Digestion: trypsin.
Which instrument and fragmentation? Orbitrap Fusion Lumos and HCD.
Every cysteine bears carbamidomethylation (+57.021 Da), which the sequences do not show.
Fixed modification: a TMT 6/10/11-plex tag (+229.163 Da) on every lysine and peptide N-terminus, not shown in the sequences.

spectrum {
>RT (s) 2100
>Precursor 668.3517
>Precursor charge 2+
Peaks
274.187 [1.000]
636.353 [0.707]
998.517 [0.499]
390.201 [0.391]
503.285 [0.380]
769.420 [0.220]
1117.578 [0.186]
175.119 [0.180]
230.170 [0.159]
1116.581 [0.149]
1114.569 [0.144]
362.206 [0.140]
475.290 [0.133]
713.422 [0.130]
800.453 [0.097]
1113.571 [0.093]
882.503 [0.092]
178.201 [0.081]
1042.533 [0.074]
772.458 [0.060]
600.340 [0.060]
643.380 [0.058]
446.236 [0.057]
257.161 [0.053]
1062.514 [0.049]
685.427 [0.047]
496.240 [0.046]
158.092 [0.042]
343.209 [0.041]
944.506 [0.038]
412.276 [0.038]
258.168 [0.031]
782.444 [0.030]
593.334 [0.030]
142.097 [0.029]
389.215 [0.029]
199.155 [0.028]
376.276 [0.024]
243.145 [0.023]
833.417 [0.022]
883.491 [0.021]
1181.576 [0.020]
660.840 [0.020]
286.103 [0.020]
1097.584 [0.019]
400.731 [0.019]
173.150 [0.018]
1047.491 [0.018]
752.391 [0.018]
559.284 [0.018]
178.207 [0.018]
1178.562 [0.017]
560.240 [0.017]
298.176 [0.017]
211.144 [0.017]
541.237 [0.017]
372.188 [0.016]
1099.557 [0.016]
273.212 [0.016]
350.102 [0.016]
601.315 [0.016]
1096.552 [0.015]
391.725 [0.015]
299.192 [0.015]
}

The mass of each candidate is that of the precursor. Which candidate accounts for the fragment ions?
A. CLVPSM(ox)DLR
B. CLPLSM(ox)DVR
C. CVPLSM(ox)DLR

CLPLSM(ox)DVR, candidate B. b and y ions matched: 4 for A, 10 for B and 2 for C.

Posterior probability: 0.99
Peak identities:
175.12 y(1)
274.19 y(2)
389.22 y(3)
833.42 y(7)
390.20 b(1)
503.29 b(2)
600.34 b(3)
713.42 b(4)
800.45 b(5)
1062.51 b(7)
158.09 y(1)-NH3
257.16 y(2)-NH3
372.19 y(3)-NH3
559.28 y(5)-CH4SO
769.42 y(7)-CH4SO
882.50 y(8)-CH4SO
782.44 b(5)-H2O
883.49 b(6)-CH4SO
998.52 b(7)-CH4SO
1097.58 b(8)-CH4SO
362.21 a(1)
475.29 a(2)
685.43 a(4)
772.46 a(5)
636.35 precursor-CH4SO²⁺
211.14 internal LP
298.18 internal PLS
350.10 internal SM(ox)D
560.24 internal PLSM(ox)D
230.17 whole tag